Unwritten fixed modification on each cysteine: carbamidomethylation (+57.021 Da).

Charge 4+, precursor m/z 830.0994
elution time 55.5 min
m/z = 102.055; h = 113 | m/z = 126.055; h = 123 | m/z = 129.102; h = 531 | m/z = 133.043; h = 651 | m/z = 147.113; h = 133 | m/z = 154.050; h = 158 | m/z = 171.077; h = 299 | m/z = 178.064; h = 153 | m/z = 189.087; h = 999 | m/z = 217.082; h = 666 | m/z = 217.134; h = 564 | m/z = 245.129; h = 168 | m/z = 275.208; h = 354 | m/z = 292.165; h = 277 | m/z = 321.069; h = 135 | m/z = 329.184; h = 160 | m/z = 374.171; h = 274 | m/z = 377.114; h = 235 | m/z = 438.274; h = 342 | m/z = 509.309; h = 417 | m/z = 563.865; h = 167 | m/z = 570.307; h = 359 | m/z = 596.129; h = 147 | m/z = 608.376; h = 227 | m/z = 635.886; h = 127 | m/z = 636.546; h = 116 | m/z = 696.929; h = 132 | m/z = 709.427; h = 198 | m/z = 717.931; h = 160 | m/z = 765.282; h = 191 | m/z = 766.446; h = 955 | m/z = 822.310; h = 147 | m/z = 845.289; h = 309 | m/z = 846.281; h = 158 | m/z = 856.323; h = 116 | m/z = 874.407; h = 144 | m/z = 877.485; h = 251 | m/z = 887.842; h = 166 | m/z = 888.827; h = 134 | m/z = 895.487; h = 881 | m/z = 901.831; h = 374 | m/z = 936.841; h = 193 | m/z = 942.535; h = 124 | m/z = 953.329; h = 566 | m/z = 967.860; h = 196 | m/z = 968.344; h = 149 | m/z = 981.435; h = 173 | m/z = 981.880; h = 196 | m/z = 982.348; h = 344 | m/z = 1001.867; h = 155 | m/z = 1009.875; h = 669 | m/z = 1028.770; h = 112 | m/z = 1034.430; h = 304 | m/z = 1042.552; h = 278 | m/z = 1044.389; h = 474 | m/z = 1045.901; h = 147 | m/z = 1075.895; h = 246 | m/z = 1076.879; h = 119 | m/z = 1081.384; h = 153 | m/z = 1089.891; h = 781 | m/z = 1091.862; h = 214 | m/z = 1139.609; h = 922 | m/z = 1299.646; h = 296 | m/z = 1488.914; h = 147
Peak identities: 102.055 [imm E], 129.102 [y1-18], 133.043 [imm C(cam)], 147.113 [y1], 189.087 [a2], 217.082 [b2], 217.134 [internal PF-28], 245.129 [internal PF], 275.208 [y2], 292.165 [internal YK], 321.069 [internal CC], 329.184 [internal GTVA], 374.171 [internal PFE], 377.114 [b3], 438.274 [y3], 509.309 [y4], 570.307 [y10^2], 596.129 [internal CCCD], 608.376 [y5], 635.886 [b16^3], 709.427 [y6], 766.446 [y7], 874.407 [y23^3], 877.485 [y8-18], 895.487 [y8], 953.329 [b16^2], 1009.875 [b17^2], 1034.430 [y26^3], 1042.552 [y9], 1081.384 [b18-17^2], 1089.891 [b18^2], 1139.609 [y10], 1299.646 [y11]
Call: SECCCDGGRGWGPHCEICPFEGTVAYKK (prob. 0.99)
Modified residues: only the fixed ones
Monoisotopic mass: 3316.3617 Da
Precursor mass error: +2.1 ppm
Intensity explained: 69%
Bond coverage: 15 of 27
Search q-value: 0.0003
Source protein: Fibrillin-1 (Fbn1, Q61554)
Location: 2363-2390

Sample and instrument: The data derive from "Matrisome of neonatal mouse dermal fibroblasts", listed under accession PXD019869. The sample was prepared from Mus musculus. The study compares the protein composition of extracellular matrices deposited in vitro by neonatal mouse dermal fibroblasts from wild-type, Spag17 heterozygous and Spag17 knockout mice. Cell-derived matrices were decellularized and analysed by label-free LC-MS/MS proteomics. Recorded for this sample: material: extracellular matrix deposited by neonatal dermal fibroblasts; genotype: wild type; extract: decellularized matrix, urea solubilized, deglycosylated, Lys-C/trypsin digest. The protease here was trypsin. Instrument = LTQ Orbitrap Velos.